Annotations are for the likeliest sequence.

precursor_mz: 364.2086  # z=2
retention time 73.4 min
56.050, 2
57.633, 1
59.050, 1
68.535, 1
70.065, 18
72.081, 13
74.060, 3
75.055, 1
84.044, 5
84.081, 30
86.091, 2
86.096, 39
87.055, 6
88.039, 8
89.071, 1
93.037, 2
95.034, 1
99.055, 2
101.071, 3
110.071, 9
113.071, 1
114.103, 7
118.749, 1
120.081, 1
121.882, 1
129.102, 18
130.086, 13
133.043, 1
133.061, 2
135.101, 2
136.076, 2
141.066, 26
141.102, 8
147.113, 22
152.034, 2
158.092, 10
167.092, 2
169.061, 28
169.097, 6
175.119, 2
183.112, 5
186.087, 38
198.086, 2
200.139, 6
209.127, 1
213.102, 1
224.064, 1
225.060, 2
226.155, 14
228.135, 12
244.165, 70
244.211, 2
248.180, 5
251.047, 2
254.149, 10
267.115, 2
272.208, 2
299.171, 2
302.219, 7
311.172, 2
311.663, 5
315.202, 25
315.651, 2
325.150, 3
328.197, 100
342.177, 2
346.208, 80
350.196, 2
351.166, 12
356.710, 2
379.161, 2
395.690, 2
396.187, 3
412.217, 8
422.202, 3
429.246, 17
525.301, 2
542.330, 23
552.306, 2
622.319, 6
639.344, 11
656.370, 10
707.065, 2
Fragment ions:
147.113,y1 +K
244.165,y2 +P
315.202,y3 +A
429.246,y4 +N
542.330,y5 +L
656.370,y6 +N
186.087,b2 +AN
299.171,b3 +L
129.102,y1-18
130.086,y1-17
226.155,y2-18
412.217,y4-17
525.301,y5-17
639.344,y6-17
169.061,b2-17
396.187,b4-17
158.092,a2
141.102,internal AP-28
169.097,internal AP
200.139,internal NL-28
228.135,internal NL
342.177,internal NLN
70.065,Imm-P
84.081,Imm-K-17
86.096,Imm-L/I
87.055,Imm-N
Best match: ANLNAPK [firm]
Modified residues: none; Molecular formula: C31H54N10O10; Monoisotopic mass: 726.4024 Da; Mass error: +0.3 ppm; Protein match: Large ribosomal subunit protein bL35 (rpmI, P66269); Location: 41-47; Precursor neutral mass: 726.403 Da; Order taken from the database: none

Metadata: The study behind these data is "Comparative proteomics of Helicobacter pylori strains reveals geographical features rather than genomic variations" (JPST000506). Recorded for this sample: organism: Helicobacter pylori. Protein cleavage by trypsin.